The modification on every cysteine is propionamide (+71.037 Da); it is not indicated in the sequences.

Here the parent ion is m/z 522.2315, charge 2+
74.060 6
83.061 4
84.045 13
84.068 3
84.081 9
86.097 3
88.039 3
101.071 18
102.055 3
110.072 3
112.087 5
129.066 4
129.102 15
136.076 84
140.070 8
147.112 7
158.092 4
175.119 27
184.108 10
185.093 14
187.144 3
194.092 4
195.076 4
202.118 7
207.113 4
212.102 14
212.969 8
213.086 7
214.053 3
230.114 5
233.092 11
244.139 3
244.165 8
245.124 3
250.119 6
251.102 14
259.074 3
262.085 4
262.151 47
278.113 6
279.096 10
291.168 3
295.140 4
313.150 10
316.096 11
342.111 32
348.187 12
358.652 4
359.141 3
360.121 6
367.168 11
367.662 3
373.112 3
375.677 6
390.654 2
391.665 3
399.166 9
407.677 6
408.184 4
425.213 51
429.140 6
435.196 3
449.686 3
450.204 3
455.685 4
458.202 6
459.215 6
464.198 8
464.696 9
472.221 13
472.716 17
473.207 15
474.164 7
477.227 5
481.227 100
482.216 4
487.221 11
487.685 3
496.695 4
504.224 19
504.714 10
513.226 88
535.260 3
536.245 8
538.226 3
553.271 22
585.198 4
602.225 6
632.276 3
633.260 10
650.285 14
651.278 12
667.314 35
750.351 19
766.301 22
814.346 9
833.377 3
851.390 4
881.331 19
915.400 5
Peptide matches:
  QTM(ox)NQYSR	0.99
Modifications: oxidation on M3; Calculated mass: 1042.4502 Da; Precursor error: -1.7 ppm; Share of listed intensity explained: 52%; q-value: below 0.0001; From protein: Amino acid transporter heavy chain SLC3A1 (SLC3A1, Q3SZF7); Order taken from the database: none
Fragment matches: [(74.060, "imm. T"), (84.045, "imm. Q-NH3"), (101.071, "a1"), (112.087, "imm. R-NH3"), (136.076, "imm. Y"), (158.092, "y1-NH3"), (175.119, "y1"), (202.118, "a2"), (212.102, "b2-H2O"), (213.086, "b2-NH3"), (230.114, "b2"), (233.092, "internal YS-H2O"), (244.139, "y2-H2O"), (245.124, "y2-NH3"), (251.102, "internal YS"), (262.085, "internal M(ox)N"), (262.151, "y2"), (313.150, "b3-CH4SO"), (359.141, "b3-H2O"), (360.121, "b3-NH3"), (375.677, "y6-CH4SO(2+)"), (399.166, "y6-NH3(2+)"), (407.677, "y6(2+)"), (408.184, "y3-NH3"), (425.213, "y3"), (449.686, "y7-NH3(2+)"), (458.202, "y7(2+)"), (474.164, "b4-NH3"), (513.226, "precursor-H2O(2+)"), (535.260, "y4-H2O"), (536.245, "y4-NH3"), (553.271, "y4"), (602.225, "b5-NH3"), (650.285, "y5-NH3"), (667.314, "y5"), (750.351, "y6-CH4SO"), (814.346, "y6"), (915.400, "y7")]
Likely interfering peptide: YDDCEGGSK (2+), giving y1 147.112, b2 279.096, y3 291.168, y4 348.187, y5 477.227, y6 651.278, y7 766.301, y8 881.331

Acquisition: The sample was obtained from Bos taurus. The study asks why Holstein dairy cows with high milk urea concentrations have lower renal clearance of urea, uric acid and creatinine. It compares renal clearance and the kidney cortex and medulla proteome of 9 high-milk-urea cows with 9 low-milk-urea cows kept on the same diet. Recorded for this sample: strain: German Holstein; material: kidney cortex and medulla; medium: total mixed ration, 15% crude protein. The proteins had been digested by trypsin. Note that the instrument was Q Exactive HF.